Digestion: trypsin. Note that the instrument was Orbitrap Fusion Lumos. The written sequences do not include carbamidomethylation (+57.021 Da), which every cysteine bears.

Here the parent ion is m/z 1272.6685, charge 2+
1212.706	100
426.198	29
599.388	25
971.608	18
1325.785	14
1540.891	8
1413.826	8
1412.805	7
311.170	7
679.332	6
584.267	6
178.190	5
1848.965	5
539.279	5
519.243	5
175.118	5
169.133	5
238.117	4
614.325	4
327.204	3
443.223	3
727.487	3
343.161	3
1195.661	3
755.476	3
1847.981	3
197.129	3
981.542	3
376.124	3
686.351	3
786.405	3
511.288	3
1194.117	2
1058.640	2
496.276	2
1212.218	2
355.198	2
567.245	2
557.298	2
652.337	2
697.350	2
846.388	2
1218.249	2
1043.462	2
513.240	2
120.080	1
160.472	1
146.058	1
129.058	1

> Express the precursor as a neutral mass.
2543.322 Da, the result of (m/z minus 1.00728) times 2.

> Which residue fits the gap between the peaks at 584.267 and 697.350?
Here the gap is 113.083, a match for leucine or isoleucine (L/I) with its residue mass of 113.084.

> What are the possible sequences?
ASPVNDIFCQSLPGSPFKPLTLR, probability 99%

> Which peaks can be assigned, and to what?
120.080: imm F; 169.133: PV-CO internal; 175.118: y1; 197.129: PV internal; 238.117: b3-H2O; 311.170: PVN internal; 327.204: a4; 343.161: NDI internal; 355.198: b4; 426.198: PVND internal; 539.279: PVNDI internal; 567.245: b6-NH3; 584.267: b6; 599.388: y5; 614.325: PGSPFK internal; 679.332: b7-H2O; 686.351: PVNDIF internal; 697.350: b7; 727.487: y6; 971.608: y8; 1058.640: y9; 1212.706: y11; 1325.785: y12; 1412.805: y13; 1540.891: y14; 1847.981: y16

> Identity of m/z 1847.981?
m/z 1847.981 is labelled y16, which refers to the last 16 residues (FCQSLPGSPFKPLTLR), charge 1+.

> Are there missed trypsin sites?
No, none.

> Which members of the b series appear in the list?
b4, b6 and b7.

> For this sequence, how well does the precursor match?
Error +0.7 ppm vs. calculated m/z 1272.6676.